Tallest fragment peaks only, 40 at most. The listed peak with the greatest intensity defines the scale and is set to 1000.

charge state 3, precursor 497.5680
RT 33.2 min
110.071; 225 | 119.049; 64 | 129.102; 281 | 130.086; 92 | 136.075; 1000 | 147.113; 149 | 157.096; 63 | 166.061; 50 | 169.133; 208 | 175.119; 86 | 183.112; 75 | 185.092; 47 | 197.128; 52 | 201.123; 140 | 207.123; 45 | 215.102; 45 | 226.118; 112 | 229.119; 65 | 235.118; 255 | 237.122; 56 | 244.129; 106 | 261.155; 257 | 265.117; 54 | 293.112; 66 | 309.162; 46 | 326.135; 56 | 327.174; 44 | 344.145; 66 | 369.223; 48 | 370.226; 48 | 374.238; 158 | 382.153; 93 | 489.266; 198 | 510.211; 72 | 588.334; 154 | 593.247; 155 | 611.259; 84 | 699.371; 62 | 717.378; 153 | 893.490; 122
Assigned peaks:
147.113	y1 +K
261.155	y2 +N
374.238	y3 +L
489.266	y4 +D
588.334	y5 +V
717.378	y6 +E
235.118	b2 +PH
382.153	b3 +M[+15.9949]
510.211	b4 +Q
611.259	b5 +T
129.102	y1-18
130.086	y1-17
244.129	y2-17
699.371	y6-18
593.247	b5-18
207.123	a2
201.123	internal-EV-28
215.102	internal-VD
229.119	internal-EV
237.122	internal-TY-28
265.117	internal-TY
293.112	internal-YE
326.135	internal-EVD-18
344.145	internal-EVD
110.071	imm. H
136.075	imm. Y
Best candidate: PHM[+15.9949]QTYEVDLNK [99%]
Mods: oxidation on M3 | Elemental formula: C64H99N17O22S | Calculated monoisotopic mass: 1489.6871 Da | Precursor error: -3.3 ppm | Share of listed intensity explained: 79% | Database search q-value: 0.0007 | Protein match: Succinate dehydrogenase [ubiquinone] iron-sulfur subunit, mitochondrial (SDHB, P21912) | Precursor neutral mass: 1489.682 Da | Order taken from the database: P1-H2

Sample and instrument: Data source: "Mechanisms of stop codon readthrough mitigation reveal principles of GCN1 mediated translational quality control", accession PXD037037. Organisms in this study: Caenorhabditis elegans and Homo sapiens. Digestion protease: trypsin. The instrument was Q Exactive HF, and the fragmentation method was HCD.